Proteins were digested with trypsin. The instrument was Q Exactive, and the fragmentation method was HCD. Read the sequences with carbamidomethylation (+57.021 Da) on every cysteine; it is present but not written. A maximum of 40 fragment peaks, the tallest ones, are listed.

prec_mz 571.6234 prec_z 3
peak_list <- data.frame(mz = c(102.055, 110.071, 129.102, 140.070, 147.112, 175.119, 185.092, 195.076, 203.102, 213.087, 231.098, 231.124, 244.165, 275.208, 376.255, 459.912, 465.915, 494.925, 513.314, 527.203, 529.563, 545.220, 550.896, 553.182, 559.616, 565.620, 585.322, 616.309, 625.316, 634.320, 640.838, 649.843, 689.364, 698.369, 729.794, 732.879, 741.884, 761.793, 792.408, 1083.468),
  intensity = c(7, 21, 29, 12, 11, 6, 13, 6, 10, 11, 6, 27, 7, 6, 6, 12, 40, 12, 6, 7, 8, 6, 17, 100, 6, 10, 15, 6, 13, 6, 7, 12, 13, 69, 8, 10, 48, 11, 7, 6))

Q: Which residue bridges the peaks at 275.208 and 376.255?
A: The spacing of 101.047 matches threonine (T), whose residue mass is 101.048.

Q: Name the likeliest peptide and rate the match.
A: ETSPEQRGSEVHTKK
Estimated confidence: very strong, 99%
Lower-ranked matches: none found

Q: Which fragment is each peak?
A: y1 at 147.11; y2 at 275.21; y3 at 376.26; y4 at 513.31; y10^2 at 585.32; y11^2 at 649.84; y12^2 at 698.37; y12^3 at 465.92; y13^2 at 741.88; y13^3 at 494.93; y14^2 at 792.41; b2 at 231.10; y1-H2O at 129.10; y11-H2O^2 at 640.84; y12-H2O^2 at 689.36; y13-H2O^2 at 732.88; b2-H2O at 213.09; b10-H2O at 1083.47; a1 at 102.06; a2 at 203.10; p-H2O^3 at 565.62; int. SP at 185.09; immonium H at 110.07